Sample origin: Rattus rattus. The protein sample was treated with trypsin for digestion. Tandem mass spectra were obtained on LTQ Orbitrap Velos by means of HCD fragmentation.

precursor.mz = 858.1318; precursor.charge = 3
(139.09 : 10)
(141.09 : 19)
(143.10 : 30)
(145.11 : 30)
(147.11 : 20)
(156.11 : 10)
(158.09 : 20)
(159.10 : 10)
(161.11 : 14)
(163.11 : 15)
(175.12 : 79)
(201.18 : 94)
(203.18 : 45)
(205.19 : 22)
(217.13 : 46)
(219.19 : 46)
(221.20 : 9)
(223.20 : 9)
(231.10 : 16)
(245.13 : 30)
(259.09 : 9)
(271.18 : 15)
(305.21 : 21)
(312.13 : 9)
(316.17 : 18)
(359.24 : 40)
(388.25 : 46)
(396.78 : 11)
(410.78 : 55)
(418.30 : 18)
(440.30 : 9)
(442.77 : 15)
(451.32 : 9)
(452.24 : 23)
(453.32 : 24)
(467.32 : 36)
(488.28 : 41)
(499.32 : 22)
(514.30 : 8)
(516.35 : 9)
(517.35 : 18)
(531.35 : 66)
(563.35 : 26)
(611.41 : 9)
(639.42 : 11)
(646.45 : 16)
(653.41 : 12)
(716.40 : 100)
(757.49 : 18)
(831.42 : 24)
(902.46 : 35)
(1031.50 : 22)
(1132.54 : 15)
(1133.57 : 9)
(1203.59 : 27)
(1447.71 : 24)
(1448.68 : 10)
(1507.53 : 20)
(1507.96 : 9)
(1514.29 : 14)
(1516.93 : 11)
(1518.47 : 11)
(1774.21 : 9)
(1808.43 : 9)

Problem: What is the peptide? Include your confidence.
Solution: (itraq8)-M(ox)K(itraq8)LQPFATEADVEEALR
Certainty: 0.99

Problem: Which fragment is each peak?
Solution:
| m/z | ion |
|---|---|
| 158.09 | y1-NH3 |
| 175.12 | y1 |
| 271.18 | y2-NH3 |
| 305.21 | whole tag |
| 316.17 | int. PFA |
| 359.24 | y3 |
| 442.77 | b2++ |
| 452.24 | b1 |
| 488.28 | y4 |
| 499.32 | b3++ |
| 563.35 | b4++ |
| 716.40 | y6 |
| 831.42 | y7 |
| 902.46 | y8 |
| 1031.50 | y9 |
| 1132.54 | y10 |
| 1203.59 | y11 |
| 1447.71 | y13 |